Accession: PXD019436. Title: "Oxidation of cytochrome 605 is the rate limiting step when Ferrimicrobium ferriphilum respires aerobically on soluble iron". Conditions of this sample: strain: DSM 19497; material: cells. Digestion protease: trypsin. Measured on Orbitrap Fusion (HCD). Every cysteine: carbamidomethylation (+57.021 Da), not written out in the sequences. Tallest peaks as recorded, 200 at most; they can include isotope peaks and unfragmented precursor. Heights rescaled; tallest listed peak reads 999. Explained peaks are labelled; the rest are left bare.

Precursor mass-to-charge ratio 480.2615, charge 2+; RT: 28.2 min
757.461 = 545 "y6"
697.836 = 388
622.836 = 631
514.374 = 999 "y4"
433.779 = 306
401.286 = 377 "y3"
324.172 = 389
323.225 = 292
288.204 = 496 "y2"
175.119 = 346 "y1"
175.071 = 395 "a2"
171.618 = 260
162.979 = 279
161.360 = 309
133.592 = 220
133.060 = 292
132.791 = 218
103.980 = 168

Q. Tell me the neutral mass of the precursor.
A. Subtract 1.00728 from the m/z and multiply the result by 2: 958.508 Da.

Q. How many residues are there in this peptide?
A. 8 amino acid residues.

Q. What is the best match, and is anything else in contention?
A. DSDQLIIR (0.99)

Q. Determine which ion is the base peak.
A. Assignment for m/z 514.374: y4, i.e. the last 4 residues (LIIR), charge 1+.

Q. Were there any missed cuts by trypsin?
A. None present.

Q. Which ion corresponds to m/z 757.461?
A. The ion y6 accounts for m/z 757.461: the last 6 residues (DQLIIR), charge 1+.